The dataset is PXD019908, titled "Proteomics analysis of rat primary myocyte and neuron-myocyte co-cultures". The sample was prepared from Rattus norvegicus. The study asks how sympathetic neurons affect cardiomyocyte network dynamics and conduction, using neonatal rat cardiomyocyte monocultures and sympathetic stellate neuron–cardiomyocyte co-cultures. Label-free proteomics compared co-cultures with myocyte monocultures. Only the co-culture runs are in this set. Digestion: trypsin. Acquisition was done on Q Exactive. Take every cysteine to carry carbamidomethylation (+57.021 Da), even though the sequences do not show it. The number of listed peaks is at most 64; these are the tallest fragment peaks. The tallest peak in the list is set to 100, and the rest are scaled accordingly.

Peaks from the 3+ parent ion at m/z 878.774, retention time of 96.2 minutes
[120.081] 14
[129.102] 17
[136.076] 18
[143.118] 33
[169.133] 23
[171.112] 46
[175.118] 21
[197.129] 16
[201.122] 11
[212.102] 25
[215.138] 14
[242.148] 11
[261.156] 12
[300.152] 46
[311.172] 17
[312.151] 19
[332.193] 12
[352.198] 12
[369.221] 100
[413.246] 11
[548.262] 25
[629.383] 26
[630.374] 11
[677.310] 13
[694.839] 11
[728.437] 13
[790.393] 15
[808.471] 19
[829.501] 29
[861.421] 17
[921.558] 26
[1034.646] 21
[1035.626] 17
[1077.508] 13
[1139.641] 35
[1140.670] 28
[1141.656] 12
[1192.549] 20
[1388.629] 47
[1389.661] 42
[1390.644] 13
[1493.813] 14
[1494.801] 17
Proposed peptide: AVEIYASVAQLTPVDSEALESEANK - secure
Bond coverage: 12 of 24
Measured neutral mass: 2633.300 Da
Order taken from the database: A1-V2, Y5-T12, P13-V14, S16-E17, S21-E22, N24-K25
Identified fragments: [(261.156, "y2+ +NK"), (332.193, "y3+ +A"), (548.262, "y5+ +SE"), (677.310, "y6+ +E"), (790.393, "y7+ +L"), (861.421, "y8+ +A"), (1077.508, "y10+ +SE"), (1192.549, "y11+ +D"), (1388.629, "y13+ +PV"), (694.839, "y13++"), (171.112, "b2+ +AV"), (300.152, "b3+ +E"), (413.246, "b4+ +I"), (129.102, "y1-H2O+"), (143.118, "a2+"), (136.076, "Imm-Y")]